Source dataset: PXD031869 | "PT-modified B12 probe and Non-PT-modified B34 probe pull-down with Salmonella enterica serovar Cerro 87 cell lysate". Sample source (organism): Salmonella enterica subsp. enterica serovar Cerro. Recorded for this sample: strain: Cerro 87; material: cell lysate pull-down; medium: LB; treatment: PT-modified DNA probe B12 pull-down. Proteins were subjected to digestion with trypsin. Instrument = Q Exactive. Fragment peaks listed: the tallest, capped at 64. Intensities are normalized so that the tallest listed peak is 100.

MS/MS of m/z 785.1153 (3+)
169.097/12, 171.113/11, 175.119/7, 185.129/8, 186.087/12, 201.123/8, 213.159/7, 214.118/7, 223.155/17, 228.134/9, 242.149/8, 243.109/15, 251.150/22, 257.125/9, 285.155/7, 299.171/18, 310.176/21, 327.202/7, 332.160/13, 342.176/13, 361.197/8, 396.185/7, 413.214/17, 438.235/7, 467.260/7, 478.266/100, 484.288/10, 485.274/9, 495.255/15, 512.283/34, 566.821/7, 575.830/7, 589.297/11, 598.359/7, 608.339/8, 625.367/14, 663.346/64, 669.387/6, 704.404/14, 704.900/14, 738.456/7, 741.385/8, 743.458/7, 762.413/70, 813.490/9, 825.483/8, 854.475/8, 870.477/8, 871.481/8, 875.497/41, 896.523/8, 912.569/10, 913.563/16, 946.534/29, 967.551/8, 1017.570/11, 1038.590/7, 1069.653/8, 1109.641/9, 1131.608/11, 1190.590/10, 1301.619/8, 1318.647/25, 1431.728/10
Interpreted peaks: 169.097 -> int. PA, 171.113 -> b2, 185.129 -> int. AL, 186.087 -> int. NA, 213.159 -> int. VI, 214.118 -> int. NV, 228.134 -> int. VQ, 242.149 -> int. GAL, 243.109 -> int. QN, 257.125 -> int. NAA, 285.155 -> int. VGQ, 299.171 -> b3, 310.176 -> y2, 327.202 -> int. NVI, 332.160 -> int. PAY, 342.176 -> int. VQN, 396.185 -> b4-NH3, 413.214 -> b4, 478.266 -> y4, 484.288 -> a5, 495.255 -> b5-NH3, 512.283 -> b5, 589.297 -> y5-NH3, 608.339 -> b6-NH3, 625.367 -> b6, 663.346 -> y6, 704.404 -> b14^2, 704.900 -> b14^2 13C, 738.456 -> b7, 762.413 -> y7, 875.497 -> y8, 946.534 -> y9, 1017.570 -> y10, 1038.590 -> b10, 1109.641 -> b11, 1131.608 -> y11
Call: AVQNVILKN(+0.98)GALNAAIVGQPAYK
P(correct): 70%
Neutral mass: 2352.324 Da